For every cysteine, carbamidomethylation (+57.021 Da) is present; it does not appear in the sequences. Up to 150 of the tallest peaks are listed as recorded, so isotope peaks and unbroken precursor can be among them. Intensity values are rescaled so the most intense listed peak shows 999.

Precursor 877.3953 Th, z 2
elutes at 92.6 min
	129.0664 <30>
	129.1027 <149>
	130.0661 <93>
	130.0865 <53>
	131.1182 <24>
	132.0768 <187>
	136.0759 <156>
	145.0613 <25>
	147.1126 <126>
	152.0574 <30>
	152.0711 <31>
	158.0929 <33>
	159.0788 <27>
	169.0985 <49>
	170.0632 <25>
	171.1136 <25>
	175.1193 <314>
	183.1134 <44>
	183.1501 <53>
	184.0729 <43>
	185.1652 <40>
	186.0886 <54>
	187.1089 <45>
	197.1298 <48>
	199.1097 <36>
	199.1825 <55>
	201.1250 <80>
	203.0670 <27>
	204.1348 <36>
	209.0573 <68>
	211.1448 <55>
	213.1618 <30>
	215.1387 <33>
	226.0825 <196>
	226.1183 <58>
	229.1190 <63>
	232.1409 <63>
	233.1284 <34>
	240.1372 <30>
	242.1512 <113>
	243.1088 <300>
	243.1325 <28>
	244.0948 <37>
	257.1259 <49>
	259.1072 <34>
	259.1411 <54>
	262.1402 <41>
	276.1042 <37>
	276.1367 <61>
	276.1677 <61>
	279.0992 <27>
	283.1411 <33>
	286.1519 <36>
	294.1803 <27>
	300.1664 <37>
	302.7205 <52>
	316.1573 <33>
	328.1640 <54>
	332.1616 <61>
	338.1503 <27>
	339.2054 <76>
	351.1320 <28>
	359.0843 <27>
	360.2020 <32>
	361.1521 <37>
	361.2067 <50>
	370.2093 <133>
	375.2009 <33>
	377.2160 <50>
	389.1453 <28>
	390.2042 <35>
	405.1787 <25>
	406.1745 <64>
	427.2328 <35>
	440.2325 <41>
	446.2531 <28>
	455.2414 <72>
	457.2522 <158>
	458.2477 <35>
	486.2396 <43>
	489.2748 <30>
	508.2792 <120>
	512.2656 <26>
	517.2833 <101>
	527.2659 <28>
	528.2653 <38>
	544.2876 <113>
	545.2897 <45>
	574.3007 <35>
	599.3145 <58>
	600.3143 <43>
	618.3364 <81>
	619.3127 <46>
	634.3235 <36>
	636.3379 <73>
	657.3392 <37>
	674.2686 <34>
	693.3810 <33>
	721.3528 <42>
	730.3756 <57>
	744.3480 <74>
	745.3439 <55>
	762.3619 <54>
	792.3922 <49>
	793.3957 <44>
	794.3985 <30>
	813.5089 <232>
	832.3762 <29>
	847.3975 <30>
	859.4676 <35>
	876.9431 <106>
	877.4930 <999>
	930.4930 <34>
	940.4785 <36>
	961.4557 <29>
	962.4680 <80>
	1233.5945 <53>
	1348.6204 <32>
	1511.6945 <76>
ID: NQYDGDVTVW(diox)SPQGR
Estimated confidence: fairly confident
Modifications: dioxidation on W10
Molecular formula: C74H108N22O28
Matched intensity: 25%
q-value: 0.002
From protein: Proteasome subunit alpha type-1 (pas-6, O44156)
Location: 4-18
Protein's organism: Caenorhabditis elegans
Precursor neutral mass: 1752.776 Da
Labelled peaks:
* 175.1193 = y1
* 243.1088 = b2
* 226.0825 = b2-NH3
* 457.2522 = y4
* 136.0759 = Y immonium
* 544.2876 = y5
* 962.4680 = y8
* 1511.6945 = y13
* 744.3480 = y6-H2O
* 406.1745 = b3
* 232.1409 = y2
* 762.3619 = y6
* 1233.5945 = y11
* 545.2897 = y5 iso1
* 440.2325 = y4-NH3
* 158.0929 = y1-NH3
* 283.1411 = int. PQG
* 360.2020 = y3
* 1348.6204 = y12
* 527.2659 = y5-NH3
* 389.1453 = b3-NH3
* 405.1787 = int. VW(diox)S

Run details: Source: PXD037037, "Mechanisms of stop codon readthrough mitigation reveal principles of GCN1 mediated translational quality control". Species listed for the study: Caenorhabditis elegans and Homo sapiens. The sample was digested using trypsin. Instrument used: Q Exactive HF. Fragmentation used: HCD.